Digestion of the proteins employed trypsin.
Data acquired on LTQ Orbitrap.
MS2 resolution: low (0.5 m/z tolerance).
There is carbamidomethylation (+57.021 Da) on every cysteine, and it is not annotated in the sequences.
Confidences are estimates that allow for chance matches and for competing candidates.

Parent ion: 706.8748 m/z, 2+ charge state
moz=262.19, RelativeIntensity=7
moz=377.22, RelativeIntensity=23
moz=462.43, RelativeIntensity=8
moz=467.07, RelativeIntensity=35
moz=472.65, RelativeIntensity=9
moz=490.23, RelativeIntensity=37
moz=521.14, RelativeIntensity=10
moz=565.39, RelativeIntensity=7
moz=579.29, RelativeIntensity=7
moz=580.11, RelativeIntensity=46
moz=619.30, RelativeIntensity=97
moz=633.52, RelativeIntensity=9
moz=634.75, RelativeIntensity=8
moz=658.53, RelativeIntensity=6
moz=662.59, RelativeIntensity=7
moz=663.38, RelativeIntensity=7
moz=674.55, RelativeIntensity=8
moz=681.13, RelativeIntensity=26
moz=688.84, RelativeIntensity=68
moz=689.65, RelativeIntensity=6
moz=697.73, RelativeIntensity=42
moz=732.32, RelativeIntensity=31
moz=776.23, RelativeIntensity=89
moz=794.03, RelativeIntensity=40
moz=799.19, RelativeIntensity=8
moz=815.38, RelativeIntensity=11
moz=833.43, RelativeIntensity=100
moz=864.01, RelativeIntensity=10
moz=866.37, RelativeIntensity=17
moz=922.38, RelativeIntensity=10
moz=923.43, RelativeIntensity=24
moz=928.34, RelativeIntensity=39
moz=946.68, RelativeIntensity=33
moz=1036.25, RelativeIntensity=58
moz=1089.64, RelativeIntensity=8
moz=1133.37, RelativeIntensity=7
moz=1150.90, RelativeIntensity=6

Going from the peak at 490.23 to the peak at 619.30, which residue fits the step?
For a gap of 129.07, the match is glutamate (E), with residue mass 129.04.

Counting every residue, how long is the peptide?
It has 12 residues.

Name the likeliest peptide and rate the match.
1. (-17.03)-QLELLTIELDDK	very high, 99%

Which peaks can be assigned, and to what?
- y2, 262.19
- y3, 377.22
- b4, 467.07
- y4, 490.23
- y9-18(2+), 521.14
- b5, 580.11
- y5, 619.30
- b6, 681.13
- parent-18(2+), 697.73
- y6, 732.32
- y7-18, 815.38
- y7, 833.43
- b8, 923.43
- y8, 946.68
- b10-18, 1133.37

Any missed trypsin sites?
Missed sites: 0.

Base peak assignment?
The signal at m/z 833.43 is annotated y7: the last 7 residues (TIELDDK), charge 1+.

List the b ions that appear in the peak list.
b4, b5, b6 and b8.

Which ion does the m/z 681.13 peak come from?
The signal at m/z 681.13 is annotated b6: the first 6 residues (QLELLT), charge 1+.